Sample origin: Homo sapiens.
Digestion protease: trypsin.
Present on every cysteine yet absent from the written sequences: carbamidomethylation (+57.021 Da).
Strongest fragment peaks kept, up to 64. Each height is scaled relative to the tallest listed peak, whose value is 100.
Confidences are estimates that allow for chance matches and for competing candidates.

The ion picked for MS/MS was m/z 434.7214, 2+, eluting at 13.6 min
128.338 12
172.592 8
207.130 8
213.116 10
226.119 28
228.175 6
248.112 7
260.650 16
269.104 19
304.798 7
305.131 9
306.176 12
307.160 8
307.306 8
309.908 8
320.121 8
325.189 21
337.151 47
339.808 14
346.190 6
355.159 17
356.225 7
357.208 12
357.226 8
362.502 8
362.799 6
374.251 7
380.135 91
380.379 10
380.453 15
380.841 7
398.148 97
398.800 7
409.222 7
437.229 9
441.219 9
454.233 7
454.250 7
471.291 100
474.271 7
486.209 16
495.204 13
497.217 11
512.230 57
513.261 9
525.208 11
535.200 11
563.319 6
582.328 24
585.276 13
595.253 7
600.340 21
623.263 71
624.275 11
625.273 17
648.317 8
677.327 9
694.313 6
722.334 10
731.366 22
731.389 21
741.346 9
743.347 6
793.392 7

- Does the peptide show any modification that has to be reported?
  No, nothing to report.

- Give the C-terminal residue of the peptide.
  It is lysine (K).

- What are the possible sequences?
  - HMEPQVK (confidence 99%)

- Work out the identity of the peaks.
  * 471.291 = y(4)
* 600.340 = y(5)
* 731.366 = y(6)
* 269.104 = b(2)
* 398.148 = b(3)
* 495.204 = b(4)
* 623.263 = b(5)
* 722.334 = b(6)
* 357.208 = y(3)-NH3
* 582.328 = y(5)-H2O
* 380.135 = b(3)-H2O
* 226.119 = internal-PQ
* 325.189 = internal-PQV
* 337.151 = internal-EPQ-H2O
* 355.159 = internal-EPQ
* 454.233 = internal-EPQV

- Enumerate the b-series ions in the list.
  b2, b3, b4, b5 and b6.

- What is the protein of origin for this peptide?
  Mitochondrial import inner membrane translocase subunit TIM14 (DNAJC19, Q96DA6), residues 28 to 34.

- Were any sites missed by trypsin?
  No missed sites.